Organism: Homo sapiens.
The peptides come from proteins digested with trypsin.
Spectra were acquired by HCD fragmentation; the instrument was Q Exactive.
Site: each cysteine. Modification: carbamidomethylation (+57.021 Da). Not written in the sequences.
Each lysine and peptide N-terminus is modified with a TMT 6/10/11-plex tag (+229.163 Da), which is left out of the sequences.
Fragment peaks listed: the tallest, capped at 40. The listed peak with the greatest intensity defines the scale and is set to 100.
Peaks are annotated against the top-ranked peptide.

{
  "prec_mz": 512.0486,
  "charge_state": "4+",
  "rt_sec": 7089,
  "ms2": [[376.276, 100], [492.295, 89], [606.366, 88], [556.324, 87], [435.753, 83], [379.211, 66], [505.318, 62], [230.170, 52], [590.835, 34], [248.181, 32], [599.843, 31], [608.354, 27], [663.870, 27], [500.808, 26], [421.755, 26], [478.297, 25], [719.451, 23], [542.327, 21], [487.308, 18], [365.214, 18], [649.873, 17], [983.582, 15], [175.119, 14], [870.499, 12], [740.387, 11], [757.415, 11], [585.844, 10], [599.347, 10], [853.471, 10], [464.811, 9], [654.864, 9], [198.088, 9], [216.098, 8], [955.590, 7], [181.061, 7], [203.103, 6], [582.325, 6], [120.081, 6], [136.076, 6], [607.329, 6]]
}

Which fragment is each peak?
* 198.088 = internal QS-H2O
* 216.098 = internal QS
* 230.170 = cleaved tag
* 376.276 = y1+
* 379.211 = b4++
* 435.753 = b5++
* 487.308 = y2-H2O+
* 492.295 = b6++
* 505.318 = y2+
* 556.324 = b7++
* 590.835 = b8-H2O++
* 599.843 = b8++
* 606.366 = y3+
* 654.864 = b9-H2O++
* 663.870 = b9++
* 719.451 = y4+
* 740.387 = b4-NH3+
* 757.415 = b4+
* 853.471 = b5-NH3+
* 870.499 = b5+
* 955.590 = a6+
* 983.582 = b6+

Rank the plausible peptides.
RNQELLQSQLTEK
Probability correct: 99%